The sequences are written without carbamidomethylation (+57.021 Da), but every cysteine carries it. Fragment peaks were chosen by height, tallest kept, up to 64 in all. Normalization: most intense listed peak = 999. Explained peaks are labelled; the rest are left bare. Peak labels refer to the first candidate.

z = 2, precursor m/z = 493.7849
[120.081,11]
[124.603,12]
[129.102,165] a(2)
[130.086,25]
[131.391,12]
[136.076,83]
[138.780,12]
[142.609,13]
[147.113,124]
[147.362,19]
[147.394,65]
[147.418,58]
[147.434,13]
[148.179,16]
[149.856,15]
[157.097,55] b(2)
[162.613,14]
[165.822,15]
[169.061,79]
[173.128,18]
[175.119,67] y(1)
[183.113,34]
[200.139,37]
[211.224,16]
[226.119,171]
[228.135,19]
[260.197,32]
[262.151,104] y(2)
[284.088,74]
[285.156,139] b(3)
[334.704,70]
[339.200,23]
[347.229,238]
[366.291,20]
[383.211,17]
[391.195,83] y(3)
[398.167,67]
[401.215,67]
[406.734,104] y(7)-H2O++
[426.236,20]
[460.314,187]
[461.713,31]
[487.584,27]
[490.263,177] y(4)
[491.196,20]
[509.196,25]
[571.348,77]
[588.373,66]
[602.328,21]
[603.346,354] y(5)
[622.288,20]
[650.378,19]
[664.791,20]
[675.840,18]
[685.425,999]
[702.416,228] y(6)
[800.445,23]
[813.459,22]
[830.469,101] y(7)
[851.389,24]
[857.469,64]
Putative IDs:
* GVQVIVESR [99%]
Formula: C42H75N13O14
Monoisotopic mass: 985.5556 Da
Cleavages seen: 7 of 8
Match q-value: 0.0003
Neutral mass: 985.555 Da
Residues the ladder does not order: G1-V2

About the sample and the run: The study covers Spodoptera frugiperda and Trichoplusia ni. Recorded for this sample: strain: High Five; material: cells; extract: tryptic peptides, high pH reversed-phase prefractionated; method: MaxQuant Andromeda peak list, HCD FTMS. The protease here was trypsin. Fragments with a clear isotope pattern were recalculated as singly charged ions.